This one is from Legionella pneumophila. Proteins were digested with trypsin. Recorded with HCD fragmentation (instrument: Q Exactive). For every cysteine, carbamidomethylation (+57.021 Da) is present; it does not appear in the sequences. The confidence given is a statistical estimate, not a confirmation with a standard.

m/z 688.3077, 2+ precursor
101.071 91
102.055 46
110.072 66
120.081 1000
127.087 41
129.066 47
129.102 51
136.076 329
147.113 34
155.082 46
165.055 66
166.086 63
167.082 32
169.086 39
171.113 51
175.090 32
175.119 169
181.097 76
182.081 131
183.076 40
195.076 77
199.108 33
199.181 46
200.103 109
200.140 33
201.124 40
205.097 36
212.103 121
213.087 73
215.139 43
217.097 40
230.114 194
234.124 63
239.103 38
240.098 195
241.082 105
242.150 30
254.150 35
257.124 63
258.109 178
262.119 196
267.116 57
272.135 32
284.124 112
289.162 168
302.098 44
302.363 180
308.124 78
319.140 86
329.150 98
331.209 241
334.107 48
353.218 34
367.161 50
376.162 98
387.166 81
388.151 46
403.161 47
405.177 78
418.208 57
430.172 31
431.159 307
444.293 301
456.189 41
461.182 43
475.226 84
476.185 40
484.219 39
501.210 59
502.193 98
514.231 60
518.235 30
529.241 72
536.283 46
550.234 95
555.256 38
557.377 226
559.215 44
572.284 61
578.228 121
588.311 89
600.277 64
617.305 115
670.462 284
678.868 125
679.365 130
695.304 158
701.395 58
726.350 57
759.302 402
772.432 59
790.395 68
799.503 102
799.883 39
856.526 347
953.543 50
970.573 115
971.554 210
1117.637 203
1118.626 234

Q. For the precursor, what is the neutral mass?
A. 1374.601 Da, found by subtracting 1.00728 from the m/z and multiplying the difference by 2.

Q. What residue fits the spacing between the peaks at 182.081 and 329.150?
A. The spacing of 147.069 matches phenylalanine (F), whose residue mass is 147.068.

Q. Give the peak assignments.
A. [(182.08, "y1 +Y"), (329.15, "y2 +F"), (476.19, "y3 +M(+15.99)"), (759.30, "y6 +PGE"), (200.10, "b2 +AQ"), (257.12, "b3 +G"), (518.24, "b5 +FN"), (617.31, "b6 +V"), (695.30, "y6-CH4SO"), (183.08, "b2-NH3"), (240.10, "b3-NH3"), (387.17, "b4-NH3"), (501.21, "b5-NH3"), (600.28, "b6-NH3"), (254.15, "int(VPG)"), (284.12, "int(PGE)"), (319.14, "int(GFN)"), (334.11, "int(GEM(+15.99))"), (418.21, "int(GFNV)"), (431.16, "int(PGEM(+15.99))"), (578.23, "int(PGEM(+15.99)F)"), (101.07, "imm(Q)"), (102.06, "imm(E)"), (120.08, "imm(F)"), (136.08, "imm(Y)")]

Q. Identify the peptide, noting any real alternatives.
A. AQGFNVPGEM(+15.99)FY
Confidence: high, 90%

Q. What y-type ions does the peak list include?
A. y1, y2, y3 and y6.

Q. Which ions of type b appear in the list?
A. b2, b3, b5 and b6.

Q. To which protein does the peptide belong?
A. Alpha-2-macroglobulin (NCTC12000_01797, A0A378K9B0), residues 1551 to 1562 (other genes whose proteins hold it: 5).

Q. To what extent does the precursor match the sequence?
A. The mass error is +6.8 ppm, as the calculated m/z is 688.3030.